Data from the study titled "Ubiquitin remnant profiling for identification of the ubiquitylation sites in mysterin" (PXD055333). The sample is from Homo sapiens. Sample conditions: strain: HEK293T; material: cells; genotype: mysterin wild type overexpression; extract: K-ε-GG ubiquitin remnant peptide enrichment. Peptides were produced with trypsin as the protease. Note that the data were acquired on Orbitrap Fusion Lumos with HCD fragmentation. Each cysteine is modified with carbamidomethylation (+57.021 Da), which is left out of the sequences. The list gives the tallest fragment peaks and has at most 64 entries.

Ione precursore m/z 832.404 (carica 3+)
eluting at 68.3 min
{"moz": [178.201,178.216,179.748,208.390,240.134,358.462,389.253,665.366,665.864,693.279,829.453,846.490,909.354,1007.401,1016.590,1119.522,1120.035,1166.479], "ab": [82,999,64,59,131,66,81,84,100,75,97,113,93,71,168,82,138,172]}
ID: EKPSYDTETDPSEGLMNVLK(+114.04)K
Match confidence: fairly confident
Modified residues: a diglycine remnant of ubiquitin on K20
Monoisotopic mass: 2494.1897 Da
Explained intensity: 38%
Bonds covered: 5 of 20
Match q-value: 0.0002
From protein: Calcyclin-binding protein (CACYBP, Q9HB71)
Position in protein: 177-197
Measured neutral mass: 2494.190 Da
Fragment ions: 240.13 b(2)-H2O | 389.25 y(2) | 665.37 y(11)++ | 665.86 y(11)++ iso1 | 829.45 y(6)-NH3 | 846.49 y(6) | 1016.59 y(8) | 1119.52 y(19)++ | 1166.48 b(10)